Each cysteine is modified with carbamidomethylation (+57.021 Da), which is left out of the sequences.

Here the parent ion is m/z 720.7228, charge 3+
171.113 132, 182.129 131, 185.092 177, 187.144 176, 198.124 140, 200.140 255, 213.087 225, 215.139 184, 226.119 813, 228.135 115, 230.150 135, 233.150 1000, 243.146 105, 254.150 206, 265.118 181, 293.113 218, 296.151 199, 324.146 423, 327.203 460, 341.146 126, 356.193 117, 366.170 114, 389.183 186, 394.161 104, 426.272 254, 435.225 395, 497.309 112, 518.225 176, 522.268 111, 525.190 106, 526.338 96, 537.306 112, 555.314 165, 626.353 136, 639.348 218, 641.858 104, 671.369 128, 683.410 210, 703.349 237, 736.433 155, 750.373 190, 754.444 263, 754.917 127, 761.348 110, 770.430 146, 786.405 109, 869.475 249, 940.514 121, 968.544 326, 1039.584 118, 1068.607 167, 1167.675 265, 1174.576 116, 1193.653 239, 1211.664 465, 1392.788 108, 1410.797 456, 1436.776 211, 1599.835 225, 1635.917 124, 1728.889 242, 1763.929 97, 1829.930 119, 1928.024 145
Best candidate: KAPTKVEKADVKDPQYETL
Confidence: 90%
PTMs: none | Elemental formula: C96H158N24O32 | Error: -0.4 ppm | Share of listed intensity explained: 39% | Order not fixed by the main ion series: K1-A2, P3-K5, V6-E7, K8-D10, K12-D13, P14-Q15, Y16-E17, T18-L19
Matched peaks:
171.113 132 "?", 182.129 131 "b2-H2O", 185.092 177 "?", 187.144 176 "?", 198.124 140 "?", 200.140 255 "b2", 213.087 225 "?", 215.139 184 "y2-H2O", 226.119 813 "?", 228.135 115 "?", 230.150 135 "?", 233.150 1000 "y2", 243.146 105 "?", 254.150 206 "?", 265.118 181 "?", 293.113 218 "?", 296.151 199 "?", 324.146 423 "?", 327.203 460 "internal PTK", 341.146 126 "internal DPQ", 356.193 117 "?", 366.170 114 "?", 389.183 186 "internal PQY", 394.161 104 "internal YET", 426.272 254 "internal PTKV", 435.225 395 "?", 497.309 112 "?", 518.225 176 "internal PQYE", 522.268 111 "?", 525.190 106 "?", 526.338 96 "b5", 537.306 112 "?", 555.314 165 "internal PTKVE", 626.353 136 "?", 639.348 218 "?", 641.858 104 "?", 671.369 128 "?", 683.410 210 "internal PTKVEK", 703.349 237 "?", 736.433 155 "b7-H2O", 750.373 190 "y6", 754.444 263 "b7", 754.917 127 "?", 761.348 110 "?", 770.430 146 "?", 786.405 109 "?", 869.475 249 "?", 940.514 121 "?", 968.544 326 "?", 1039.584 118 "?", 1068.607 167 "b10", 1167.675 265 "b11", 1174.576 116 "?", 1193.653 239 "?", 1211.664 465 "?", 1392.788 108 "b13-H2O", 1410.797 456 "b13", 1436.776 211 "?", 1599.835 225 "?", 1635.917 124 "b15", 1728.889 242 "?", 1763.929 97 "?", 1829.930 119 "?", 1928.024 145 "b17"

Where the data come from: The sample originates from Caenorhabditis elegans. Conditions of this sample: strain: syp-4::ha(ie29); gfp::cosa-1(meIs8); genotype: HA-tagged SYP-4, GFP-tagged COSA-1; material: meiotic nuclei from germline; time: young adult (48 hours after L1); medium: peptone-enriched nematode growth medium with E. coli OP50; treatment: bait: anti-HA antibody (SYP-4::HA); extract: anti-HA immunoprecipitation, in-gel digestion. Enzyme used for proteolysis: chymotrypsin.